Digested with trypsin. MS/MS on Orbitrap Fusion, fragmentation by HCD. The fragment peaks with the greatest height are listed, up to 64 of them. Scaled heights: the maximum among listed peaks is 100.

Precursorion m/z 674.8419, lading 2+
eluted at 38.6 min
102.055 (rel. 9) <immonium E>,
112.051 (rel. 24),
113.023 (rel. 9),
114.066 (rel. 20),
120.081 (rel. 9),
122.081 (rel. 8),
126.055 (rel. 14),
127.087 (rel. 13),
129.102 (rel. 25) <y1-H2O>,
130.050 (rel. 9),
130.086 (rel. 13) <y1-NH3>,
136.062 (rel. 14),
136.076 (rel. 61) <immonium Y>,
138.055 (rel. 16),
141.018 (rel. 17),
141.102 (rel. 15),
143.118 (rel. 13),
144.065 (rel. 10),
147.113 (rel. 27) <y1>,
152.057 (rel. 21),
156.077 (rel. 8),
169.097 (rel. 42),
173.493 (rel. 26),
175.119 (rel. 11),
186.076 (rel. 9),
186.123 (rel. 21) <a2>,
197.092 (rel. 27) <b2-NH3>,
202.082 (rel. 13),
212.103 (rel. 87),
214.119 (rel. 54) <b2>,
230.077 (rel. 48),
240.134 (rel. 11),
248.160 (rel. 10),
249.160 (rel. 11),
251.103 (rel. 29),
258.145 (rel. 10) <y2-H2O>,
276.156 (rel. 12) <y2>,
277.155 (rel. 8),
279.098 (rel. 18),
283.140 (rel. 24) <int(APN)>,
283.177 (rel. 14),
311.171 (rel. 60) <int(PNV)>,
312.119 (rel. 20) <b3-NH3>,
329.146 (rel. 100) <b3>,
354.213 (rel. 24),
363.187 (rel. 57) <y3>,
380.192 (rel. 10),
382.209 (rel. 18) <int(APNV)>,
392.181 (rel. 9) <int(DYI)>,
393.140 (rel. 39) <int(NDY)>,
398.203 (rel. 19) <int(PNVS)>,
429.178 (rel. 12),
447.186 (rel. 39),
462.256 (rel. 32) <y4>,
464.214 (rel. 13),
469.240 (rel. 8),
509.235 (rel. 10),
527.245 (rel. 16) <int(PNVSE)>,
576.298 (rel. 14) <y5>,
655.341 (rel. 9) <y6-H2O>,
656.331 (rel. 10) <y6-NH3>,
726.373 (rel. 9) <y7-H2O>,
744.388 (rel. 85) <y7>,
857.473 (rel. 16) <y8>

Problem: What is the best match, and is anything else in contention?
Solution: VNDYIAPNVSEK, 99%

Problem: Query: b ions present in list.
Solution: b2 and b3.

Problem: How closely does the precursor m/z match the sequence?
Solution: Calc. m/z 674.8408, error +1.6 ppm.